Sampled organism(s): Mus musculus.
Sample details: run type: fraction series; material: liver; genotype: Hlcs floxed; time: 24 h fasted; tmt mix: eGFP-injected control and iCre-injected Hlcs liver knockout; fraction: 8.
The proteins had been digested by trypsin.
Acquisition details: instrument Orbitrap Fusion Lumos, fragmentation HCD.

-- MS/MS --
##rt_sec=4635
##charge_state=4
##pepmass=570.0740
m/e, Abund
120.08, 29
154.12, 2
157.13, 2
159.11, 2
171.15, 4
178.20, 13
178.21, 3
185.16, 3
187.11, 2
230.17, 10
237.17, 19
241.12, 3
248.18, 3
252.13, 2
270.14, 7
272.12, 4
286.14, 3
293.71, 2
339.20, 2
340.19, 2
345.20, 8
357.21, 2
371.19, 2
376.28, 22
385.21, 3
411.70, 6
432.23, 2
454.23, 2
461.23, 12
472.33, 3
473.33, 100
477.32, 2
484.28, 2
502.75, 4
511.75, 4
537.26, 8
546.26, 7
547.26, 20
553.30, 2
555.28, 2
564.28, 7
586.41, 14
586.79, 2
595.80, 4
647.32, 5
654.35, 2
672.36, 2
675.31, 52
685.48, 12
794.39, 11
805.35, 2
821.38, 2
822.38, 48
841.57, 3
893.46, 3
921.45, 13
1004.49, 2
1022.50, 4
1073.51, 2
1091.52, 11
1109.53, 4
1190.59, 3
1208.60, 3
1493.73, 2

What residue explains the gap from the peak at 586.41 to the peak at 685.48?
Spacing 99.07 -> valine (V), residue mass 99.07.

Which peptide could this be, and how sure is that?
(tmt)-N(deam)SDQFVTSVLDGVVLPK(tmt), near certain, 99%

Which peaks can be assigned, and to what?
immonium F (120.08); int(SV-CO) (159.11); int(SV) (187.11); intact tag (230.17); y_2^2 (237.17); int(DGV) (272.12); int(LDG) (286.14); y_3^2 (293.71); b_1 (345.20); int(DGVV) (371.19); y_1 (376.28); int(VLDG) (385.21); b_2 (432.23); y_2 (473.33); b_3 (547.26); y_3 (586.41); a_4 (647.32); b_4 (675.31); y_4 (685.48); a_5 (794.39); b_5-NH3 (805.35); b_5 (822.38); y_6 (841.57); a_6 (893.46); b_6 (921.45); b_7-H2O (1004.49); b_7 (1022.50); b_8-H2O (1091.52); b_8 (1109.53); b_9-H2O (1190.59); b_9 (1208.60); b_12 (1493.73)

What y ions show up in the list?
y1, y2, y3, y4 and y6.

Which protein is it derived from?
Carboxylesterase 1F (Ces1f, Q91WU0), residues 313 to 329.

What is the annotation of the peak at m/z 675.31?
At m/z 675.31: b_4, corresponding to the first 4 residues (NSDQ), charge 1+.